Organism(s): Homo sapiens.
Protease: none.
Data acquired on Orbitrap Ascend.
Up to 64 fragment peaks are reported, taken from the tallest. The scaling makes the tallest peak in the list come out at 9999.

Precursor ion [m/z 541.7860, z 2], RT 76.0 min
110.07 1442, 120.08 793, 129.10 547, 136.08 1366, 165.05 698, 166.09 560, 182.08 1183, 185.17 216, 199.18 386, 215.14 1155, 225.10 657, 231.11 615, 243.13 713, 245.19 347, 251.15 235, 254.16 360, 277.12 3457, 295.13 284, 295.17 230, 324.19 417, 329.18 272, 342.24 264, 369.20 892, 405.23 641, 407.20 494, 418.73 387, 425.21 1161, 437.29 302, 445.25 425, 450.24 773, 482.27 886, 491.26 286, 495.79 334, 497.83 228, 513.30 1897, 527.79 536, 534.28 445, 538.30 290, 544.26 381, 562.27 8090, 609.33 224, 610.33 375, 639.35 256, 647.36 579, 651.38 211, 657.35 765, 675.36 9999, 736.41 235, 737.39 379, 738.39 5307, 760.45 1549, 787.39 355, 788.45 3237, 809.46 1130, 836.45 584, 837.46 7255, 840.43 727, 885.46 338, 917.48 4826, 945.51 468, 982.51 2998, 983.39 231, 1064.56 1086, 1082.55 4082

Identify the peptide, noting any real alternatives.
HSTVHLIEF - near certain

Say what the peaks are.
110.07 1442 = H immonium, 120.08 793 = F immonium, 129.10 547 = unassigned, 136.08 1366 = unassigned, 165.05 698 = unassigned, 166.09 560 = y1+, 182.08 1183 = unassigned, 185.17 216 = unassigned, 199.18 386 = unassigned, 215.14 1155 = int IE-CO, 225.10 657 = b2+, 231.11 615 = unassigned, 243.13 713 = int IE, 245.19 347 = unassigned, 251.15 235 = int HL, 254.16 360 = unassigned, 277.12 3457 = y2-H2O+, 295.13 284 = y2+, 295.17 230 = unassigned, 324.19 417 = unassigned, 329.18 272 = b6-H2O++, 342.24 264 = unassigned, 369.20 892 = unassigned, 405.23 641 = unassigned, 407.20 494 = b4-H2O+, 418.73 387 = unassigned, 425.21 1161 = b4+, 437.29 302 = unassigned, 445.25 425 = unassigned, 450.24 773 = b8-H2O++, 482.27 886 = unassigned, 491.26 286 = unassigned, 495.79 334 = unassigned, 497.83 228 = unassigned, 513.30 1897 = unassigned, 527.79 536 = unassigned, 534.28 445 = a5+, 538.30 290 = unassigned, 544.26 381 = b5-H2O+, 562.27 8090 = b5+, 609.33 224 = unassigned, 610.33 375 = unassigned, 639.35 256 = unassigned, 647.36 579 = a6+, 651.38 211 = unassigned, 657.35 765 = b6-H2O+, 675.36 9999 = b6+, 736.41 235 = unassigned, 737.39 379 = unassigned, 738.39 5307 = unassigned, 760.45 1549 = a7+, 787.39 355 = unassigned, 788.45 3237 = b7+, 809.46 1130 = unassigned, 836.45 584 = unassigned, 837.46 7255 = unassigned, 840.43 727 = unassigned, 885.46 338 = unassigned, 917.48 4826 = b8+, 945.51 468 = y8+, 982.51 2998 = unassigned, 983.39 231 = unassigned, 1064.56 1086 = unassigned, 1082.55 4082 = unassigned

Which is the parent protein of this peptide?
Perilipin-2 (PLIN2, Q99541), residues 254 to 262.